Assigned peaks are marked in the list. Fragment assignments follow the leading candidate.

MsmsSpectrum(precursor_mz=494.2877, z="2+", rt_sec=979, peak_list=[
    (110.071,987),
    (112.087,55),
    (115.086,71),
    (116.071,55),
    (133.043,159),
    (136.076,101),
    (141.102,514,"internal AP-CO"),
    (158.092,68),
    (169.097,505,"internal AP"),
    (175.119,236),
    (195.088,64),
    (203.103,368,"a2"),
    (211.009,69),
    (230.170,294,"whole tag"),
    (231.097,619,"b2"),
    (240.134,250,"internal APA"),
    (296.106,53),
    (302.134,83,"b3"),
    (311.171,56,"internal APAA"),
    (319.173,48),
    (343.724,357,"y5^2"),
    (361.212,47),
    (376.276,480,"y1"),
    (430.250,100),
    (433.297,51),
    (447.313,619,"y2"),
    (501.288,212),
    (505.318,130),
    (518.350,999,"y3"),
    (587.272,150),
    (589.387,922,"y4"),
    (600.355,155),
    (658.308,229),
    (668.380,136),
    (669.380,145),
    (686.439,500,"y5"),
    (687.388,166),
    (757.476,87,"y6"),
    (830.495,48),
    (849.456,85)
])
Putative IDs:
1. TEAPAAAK[+229.1629] [99%]
Mods: a TMT 6/10/11-plex tag on K8
Molecular formula: C40[13C]4H75N10[15N]O14
Matched intensity: 65%
Bonds covered: 6 of 7
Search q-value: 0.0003
From protein: Vesicle-associated membrane protein-associated protein B (Vapb, Q9QY76)
Position in protein: 148-155
Organism: Mus musculus
Neutral mass: 986.561 Da

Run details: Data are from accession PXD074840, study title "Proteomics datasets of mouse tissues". The biological material was derived from Mus musculus. The sample: strain: C57BL/6N; sex: male and female mixed in TMT set. Digestion of the proteins employed trypsin. The measurements used Orbitrap Exploris 240 as the mass spectrometer and HCD for fragmentation.